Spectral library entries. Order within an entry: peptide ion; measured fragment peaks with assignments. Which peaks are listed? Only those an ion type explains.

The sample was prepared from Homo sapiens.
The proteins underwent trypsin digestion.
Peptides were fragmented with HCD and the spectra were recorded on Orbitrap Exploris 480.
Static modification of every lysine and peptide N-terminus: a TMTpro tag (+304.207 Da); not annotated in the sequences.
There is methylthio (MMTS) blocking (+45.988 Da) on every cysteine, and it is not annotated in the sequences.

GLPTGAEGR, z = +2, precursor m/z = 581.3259
	[112.087, 20] (Imm-R-17)
	[158.093, 38] (y1-17)
	[175.119, 69] (y1)
	[215.114, 16] (y2-17)
	[232.140, 100] (y2)
	[238.119, 11] (int. PTG-18)
	[256.130, 16] (int. PTG)
	[258.109, 5] (int. GAE)
	[305.214, 40] (tag ion)
	[327.166, 36] (int. PTGA)
	[334.241, 6] (a1)
	[344.156, 8] (y3-17)
	[359.156, 6] (int. TGAE)
	[361.183, 6] (y3)
	[362.236, 45] (b1)
	[432.220, 4] (y4)
	[447.324, 25] (a2)
	[456.208, 26] (int. PTGAE)
	[472.215, 7] (y5-17)
	[475.320, 53] (b2)
	[489.242, 16] (y5)
	[513.229, 9] (int. PTGAEG)
	[590.289, 9] (y6)
	[669.331, 5] (y7-18)
	[670.316, 44] (y7-17)
	[673.421, 10] (b4)
	[687.342, 52] (y7)
	[730.441, 16] (b5)
	[800.427, 9] (y8)
	[801.479, 7] (b6)
Probability: 0.99